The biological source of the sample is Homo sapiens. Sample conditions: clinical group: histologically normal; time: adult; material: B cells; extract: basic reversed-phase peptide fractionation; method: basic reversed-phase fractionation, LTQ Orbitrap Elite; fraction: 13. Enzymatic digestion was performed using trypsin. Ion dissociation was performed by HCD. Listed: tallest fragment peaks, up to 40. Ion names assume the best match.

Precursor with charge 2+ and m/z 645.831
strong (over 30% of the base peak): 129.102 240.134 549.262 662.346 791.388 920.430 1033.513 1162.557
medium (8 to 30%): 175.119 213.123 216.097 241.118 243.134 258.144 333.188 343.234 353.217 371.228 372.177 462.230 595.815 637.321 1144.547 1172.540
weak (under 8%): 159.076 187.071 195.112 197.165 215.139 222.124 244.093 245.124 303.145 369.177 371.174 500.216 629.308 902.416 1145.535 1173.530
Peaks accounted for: y1 +R (175.119), y3 +AS (333.188), y4 +E (462.230), y5 +S (549.262), y6 +L (662.346), y7 +E (791.388), y8 +E (920.430), y9 +I (1033.513), y10 +E (1162.557), b2 +KE (258.144), b3 +I (371.228), b5 +EE (629.308), y2-NH3 (245.124), y8-H2O (902.416), y10-H2O (1144.547), y10-NH3 (1145.535), b2-H2O (240.134), b2-NH3 (241.118), b3-H2O (353.217), a3 (343.234), prec-NH3 2+ (637.321), int(AS) (159.076), int(EI-CO) (215.139), int(EI) (243.134), int(EIE) (372.177)
Top hit: KEIEELSEASR (prob. 99%)
Modifications: none | Calculated mass: 1289.6463 Da | Bond coverage: 9 of 10 | Source protein: B-cell scaffold protein with ankyrin repeats (BANK1, Q8NDB2) | Organism: Homo sapiens | Observed mass: 1289.647 Da